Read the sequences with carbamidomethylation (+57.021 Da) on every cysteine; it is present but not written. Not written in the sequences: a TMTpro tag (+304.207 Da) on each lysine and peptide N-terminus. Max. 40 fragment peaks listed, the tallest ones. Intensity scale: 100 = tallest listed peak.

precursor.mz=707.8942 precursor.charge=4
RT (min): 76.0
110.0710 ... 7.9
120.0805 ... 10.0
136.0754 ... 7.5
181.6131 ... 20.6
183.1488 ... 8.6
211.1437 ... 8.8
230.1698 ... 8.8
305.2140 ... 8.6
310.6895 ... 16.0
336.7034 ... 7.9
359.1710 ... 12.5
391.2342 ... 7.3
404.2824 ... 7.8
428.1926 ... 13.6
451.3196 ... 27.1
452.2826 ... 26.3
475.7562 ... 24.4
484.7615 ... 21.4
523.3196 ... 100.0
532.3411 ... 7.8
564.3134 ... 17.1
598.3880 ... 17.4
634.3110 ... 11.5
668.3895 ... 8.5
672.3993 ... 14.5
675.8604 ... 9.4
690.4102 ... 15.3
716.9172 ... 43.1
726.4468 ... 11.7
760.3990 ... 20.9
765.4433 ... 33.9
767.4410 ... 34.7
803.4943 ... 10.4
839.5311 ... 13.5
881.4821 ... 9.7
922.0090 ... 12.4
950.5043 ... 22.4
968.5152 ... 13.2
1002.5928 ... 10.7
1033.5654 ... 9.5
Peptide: FAPFNSVMTPPPVHYLQFK
Probability: 99%
Precursor mass error: +3.4 ppm | Intensity explained: 63% | Bond coverage: 13 of 18 | Protein: N-alpha-acetyltransferase 35, NatC auxiliary subunit (NAA35, Q5VZE5) | Protein's organism: Homo sapiens
Ions assigned:
110.0710 ... 7.9 (Imm-H)
120.0805 ... 10.0 (Imm-F)
136.0754 ... 7.5 (Imm-Y)
181.6131 ... 20.6 (?)
183.1488 ... 8.6 (?)
211.1437 ... 8.8 (?)
230.1698 ... 8.8 (?)
305.2140 ... 8.6 (tag ion)
310.6895 ... 16.0 (?)
336.7034 ... 7.9 (?)
359.1710 ... 12.5 (internal PFN)
391.2342 ... 7.3 (internal PPPV)
404.2824 ... 7.8 (?)
428.1926 ... 13.6 (?)
451.3196 ... 27.1 (y(1))
452.2826 ... 26.3 (b(1))
475.7562 ... 24.4 (?)
484.7615 ... 21.4 (?)
523.3196 ... 100.0 (b(2))
532.3411 ... 7.8 (?)
564.3134 ... 17.1 (?)
598.3880 ... 17.4 (y(2))
634.3110 ... 11.5 (?)
668.3895 ... 8.5 (y(8) 2+)
672.3993 ... 14.5 (?)
675.8604 ... 9.4 (?)
690.4102 ... 15.3 (?)
716.9172 ... 43.1 (y(9) 2+)
726.4468 ... 11.7 (y(3))
760.3990 ... 20.9 (?)
765.4433 ... 33.9 (y(10) 2+)
767.4410 ... 34.7 (b(4))
803.4943 ... 10.4 (?)
839.5311 ... 13.5 (y(4))
881.4821 ... 9.7 (b(5))
922.0090 ... 12.4 (y(13)-H2O 2+)
950.5043 ... 22.4 (b(6)-H2O)
968.5152 ... 13.2 (b(6))
1002.5928 ... 10.7 (y(5))
1033.5654 ... 9.5 (?)

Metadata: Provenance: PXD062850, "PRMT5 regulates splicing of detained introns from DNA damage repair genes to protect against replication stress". Sampled organism(s): Homo sapiens. The sample: material: Merkel cell carcinoma cells. Peptides were produced with trypsin as the protease. The spectra come from Orbitrap Eclipse, and fragmentation was by HCD.